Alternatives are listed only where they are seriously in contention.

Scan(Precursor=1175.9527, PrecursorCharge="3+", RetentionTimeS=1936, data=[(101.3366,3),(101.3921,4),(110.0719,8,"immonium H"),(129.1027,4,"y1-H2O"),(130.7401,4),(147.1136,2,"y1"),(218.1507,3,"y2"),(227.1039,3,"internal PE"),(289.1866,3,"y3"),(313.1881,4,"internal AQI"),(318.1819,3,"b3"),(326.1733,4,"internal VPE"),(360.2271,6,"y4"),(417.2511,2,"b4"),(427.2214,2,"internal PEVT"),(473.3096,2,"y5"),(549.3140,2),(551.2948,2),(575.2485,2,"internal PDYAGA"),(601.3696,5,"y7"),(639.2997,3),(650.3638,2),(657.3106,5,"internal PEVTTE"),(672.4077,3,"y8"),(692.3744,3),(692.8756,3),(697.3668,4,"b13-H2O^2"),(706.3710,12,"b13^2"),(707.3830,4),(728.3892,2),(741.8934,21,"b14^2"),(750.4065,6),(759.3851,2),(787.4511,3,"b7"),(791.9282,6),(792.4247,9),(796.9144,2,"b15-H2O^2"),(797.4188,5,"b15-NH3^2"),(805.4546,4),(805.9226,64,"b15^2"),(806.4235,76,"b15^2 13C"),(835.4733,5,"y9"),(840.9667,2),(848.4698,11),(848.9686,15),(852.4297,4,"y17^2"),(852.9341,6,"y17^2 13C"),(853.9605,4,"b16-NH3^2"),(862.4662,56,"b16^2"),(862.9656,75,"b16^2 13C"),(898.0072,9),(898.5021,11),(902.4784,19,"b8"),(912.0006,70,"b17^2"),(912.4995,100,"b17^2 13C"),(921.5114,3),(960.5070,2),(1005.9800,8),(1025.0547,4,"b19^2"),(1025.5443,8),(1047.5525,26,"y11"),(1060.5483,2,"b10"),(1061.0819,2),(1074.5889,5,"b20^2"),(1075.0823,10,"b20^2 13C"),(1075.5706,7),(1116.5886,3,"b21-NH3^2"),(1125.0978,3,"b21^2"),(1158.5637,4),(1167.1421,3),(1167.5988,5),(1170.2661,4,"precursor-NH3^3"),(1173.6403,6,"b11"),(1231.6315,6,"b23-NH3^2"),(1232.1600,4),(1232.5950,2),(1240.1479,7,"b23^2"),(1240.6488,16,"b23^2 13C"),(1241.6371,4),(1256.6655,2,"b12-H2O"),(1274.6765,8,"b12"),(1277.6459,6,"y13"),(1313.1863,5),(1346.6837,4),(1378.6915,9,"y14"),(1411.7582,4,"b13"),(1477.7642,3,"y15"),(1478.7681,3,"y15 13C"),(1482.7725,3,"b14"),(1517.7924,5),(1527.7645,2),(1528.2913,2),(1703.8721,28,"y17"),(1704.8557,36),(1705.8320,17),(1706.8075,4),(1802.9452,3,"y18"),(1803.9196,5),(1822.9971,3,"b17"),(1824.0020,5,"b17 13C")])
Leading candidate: AVFVVDRN(deam)GTITHAQIVPEVTTEPDYAGAIAAAK
Reliability: near certain, 98%
Mods: deamidation on N8 | Formula: C157H249N41O51 | Calculated mass: 3524.8151 Da | Intensity explained: 76% | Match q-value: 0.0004 | Order taken from the database: A1-F3, V5-R7, G9-T10, P18-E19, T22-E23, P24-D25, G28-A29

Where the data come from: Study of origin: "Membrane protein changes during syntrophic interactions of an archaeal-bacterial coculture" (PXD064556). The study's record names Nitratidesulfovibrio vulgaris str. Hildenborough and Methanococcus maripaludis S2. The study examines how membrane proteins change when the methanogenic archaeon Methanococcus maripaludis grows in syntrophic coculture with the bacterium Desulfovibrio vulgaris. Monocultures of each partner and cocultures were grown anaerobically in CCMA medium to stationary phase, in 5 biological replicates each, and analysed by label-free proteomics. Recorded for this sample: material: whole cells; medium: CCMA medium, anaerobic, 37 °C; time: stationary phase. Digested with trypsin. The spectra come from Orbitrap Exploris 480, and fragmentation was by HCD.